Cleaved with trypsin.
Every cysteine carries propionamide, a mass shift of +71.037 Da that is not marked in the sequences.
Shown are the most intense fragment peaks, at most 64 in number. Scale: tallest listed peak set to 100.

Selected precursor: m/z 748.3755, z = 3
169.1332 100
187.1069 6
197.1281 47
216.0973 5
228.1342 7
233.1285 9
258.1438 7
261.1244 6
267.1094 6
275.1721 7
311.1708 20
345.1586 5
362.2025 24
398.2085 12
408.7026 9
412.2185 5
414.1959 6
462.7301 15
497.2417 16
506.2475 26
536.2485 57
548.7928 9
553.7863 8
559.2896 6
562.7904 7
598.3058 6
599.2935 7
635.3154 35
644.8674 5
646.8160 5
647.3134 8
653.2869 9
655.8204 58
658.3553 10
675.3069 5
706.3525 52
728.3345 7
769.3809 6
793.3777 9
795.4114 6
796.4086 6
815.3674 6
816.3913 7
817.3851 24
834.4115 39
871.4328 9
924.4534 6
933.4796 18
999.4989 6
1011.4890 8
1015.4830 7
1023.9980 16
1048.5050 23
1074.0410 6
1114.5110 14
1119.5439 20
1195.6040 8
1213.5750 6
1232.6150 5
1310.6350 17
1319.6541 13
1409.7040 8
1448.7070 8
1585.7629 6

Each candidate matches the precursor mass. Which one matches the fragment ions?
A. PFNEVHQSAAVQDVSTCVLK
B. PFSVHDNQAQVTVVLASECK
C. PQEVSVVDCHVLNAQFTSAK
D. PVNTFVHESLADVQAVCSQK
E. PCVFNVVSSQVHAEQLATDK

It's D: PVNTFVHESLADVQAVCSQK.

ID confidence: confident, 99%
Peak annotations: [(169.1332, "a2"), (197.1281, "b2"), (216.0973, "internal-NT"), (228.1342, "internal-VQ"), (258.1438, "y2-NH3"), (267.1094, "internal-HE"), (275.1721, "y2"), (311.1708, "b3"), (345.1586, "internal-AVC"), (362.2025, "y3"), (398.2085, "b7++"), (408.7026, "y7-H2O++"), (412.2185, "b4"), (414.1959, "internal-ADVQ"), (462.7301, "b8++"), (497.2417, "b9-H2O++"), (506.2475, "b9++"), (536.2485, "y4"), (553.7863, "b10-H2O++"), (559.2896, "b5"), (562.7904, "b10++"), (598.3058, "b11++"), (635.3154, "y5"), (646.8160, "b12-H2O++"), (647.3134, "b12-NH3++"), (655.8204, "b12++"), (658.3553, "b6"), (706.3525, "y6"), (769.3809, "b14++"), (793.3777, "y14++"), (795.4114, "b7"), (816.3913, "y7-H2O"), (817.3851, "y7-NH3"), (834.4115, "y7"), (924.4534, "b8"), (933.4796, "y8"), (1011.4890, "b9"), (1015.4830, "y18-NH3++"), (1023.9980, "y18++"), (1048.5050, "y9"), (1119.5439, "y10"), (1195.6040, "b11"), (1232.6150, "y11"), (1310.6350, "b12"), (1319.6541, "y12"), (1409.7040, "b13"), (1448.7070, "y13"), (1585.7629, "y14")]